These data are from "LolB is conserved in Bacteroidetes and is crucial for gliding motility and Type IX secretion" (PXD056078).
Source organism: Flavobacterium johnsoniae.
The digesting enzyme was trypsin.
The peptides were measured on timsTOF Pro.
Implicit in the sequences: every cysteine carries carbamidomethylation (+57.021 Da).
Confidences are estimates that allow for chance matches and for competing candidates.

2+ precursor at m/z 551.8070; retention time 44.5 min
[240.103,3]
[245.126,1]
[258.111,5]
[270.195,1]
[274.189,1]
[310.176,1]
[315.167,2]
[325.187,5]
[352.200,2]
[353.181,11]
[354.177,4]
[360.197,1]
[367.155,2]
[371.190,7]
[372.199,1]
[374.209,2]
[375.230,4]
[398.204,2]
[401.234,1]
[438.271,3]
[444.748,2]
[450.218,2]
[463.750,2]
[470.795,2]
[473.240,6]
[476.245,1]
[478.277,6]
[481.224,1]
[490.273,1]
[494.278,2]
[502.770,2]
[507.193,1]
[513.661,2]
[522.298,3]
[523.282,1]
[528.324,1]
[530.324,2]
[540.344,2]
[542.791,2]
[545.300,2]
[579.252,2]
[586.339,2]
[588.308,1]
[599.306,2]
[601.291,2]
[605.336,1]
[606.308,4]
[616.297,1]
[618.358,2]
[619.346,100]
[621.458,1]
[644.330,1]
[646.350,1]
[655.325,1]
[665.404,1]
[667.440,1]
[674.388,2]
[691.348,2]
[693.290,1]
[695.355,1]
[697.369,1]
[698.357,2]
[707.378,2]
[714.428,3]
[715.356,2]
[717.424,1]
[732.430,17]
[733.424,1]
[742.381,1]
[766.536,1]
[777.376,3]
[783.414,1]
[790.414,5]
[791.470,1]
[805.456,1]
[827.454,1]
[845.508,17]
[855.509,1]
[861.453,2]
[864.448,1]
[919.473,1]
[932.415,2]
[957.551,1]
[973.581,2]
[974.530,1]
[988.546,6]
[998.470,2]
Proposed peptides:
* EQIIPFLDK	0.99
Mods: none
Calculated monoisotopic mass: 1101.6070 Da
Precursor mass error: -6.9 ppm
Cleavages seen: 6 of 8
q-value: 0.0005
Order not shown by the fragments: L7-K9
Peak labels: 258.111 = b2 | 310.176 = y5²⁺ | 353.181 = b3-H2O | 371.190 = b3 | 375.230 = y3 | 473.240 = internal-PFLD | 478.277 = y8-H2O²⁺ | 522.298 = y4 | 619.346 = y5 | 714.428 = y6-H2O | 732.430 = y6 | 845.508 = y7 | 973.581 = y8